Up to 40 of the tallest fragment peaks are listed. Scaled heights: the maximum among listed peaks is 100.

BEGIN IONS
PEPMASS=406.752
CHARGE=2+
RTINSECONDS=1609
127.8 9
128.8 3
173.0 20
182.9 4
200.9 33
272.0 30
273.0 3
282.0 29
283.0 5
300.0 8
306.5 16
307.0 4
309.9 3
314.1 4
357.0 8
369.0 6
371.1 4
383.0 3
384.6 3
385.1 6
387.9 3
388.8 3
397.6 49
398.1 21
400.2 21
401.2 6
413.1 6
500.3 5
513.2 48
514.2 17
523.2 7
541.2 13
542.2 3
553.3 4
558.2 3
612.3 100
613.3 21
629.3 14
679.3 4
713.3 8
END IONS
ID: VTVLQPR (good)
Modifications: none
Molecular formula: C36H65N11O10
Calculated monoisotopic mass: 811.4916 Da
Explained intensity: 79%
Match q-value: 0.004
Observed mass: 811.489 Da
Residues the ladder does not order: P6-R7
Assigned peaks: {"a2": 173.0, "b2-H2O": 182.9, "b2": 200.9, "y2": 272.0, "b3-H2O": 282.0, "b3": 300.0, "y5(2+)": 306.5, "y3-NH3": 383.0, "precursor-H2O(2+)": 397.6, "y3": 400.2, "y3+i": 401.2, "b4": 413.1, "y4": 513.2, "y4+i": 514.2, "b5-H2O": 523.2, "b5": 541.2, "b5+i": 542.2, "y5": 612.3, "y5+i": 613.3, "y6": 713.3}

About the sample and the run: Organism: Rhizobium cf. leguminosarum. The study examines how Rhizobium leguminosarum metabolises sulfoquinovose by comparing whole-cell proteomes of cultures grown with and without sulfoquinovose. Five biological replicates per growth condition were analysed by label-free quantification. Experimental condition: material: whole cell lysate; treatment: sulfoquinovose. The protein sample was treated with trypsin for digestion. Measured on LTQ Orbitrap Elite (CID). Fragment tolerance: 0.5 m/z.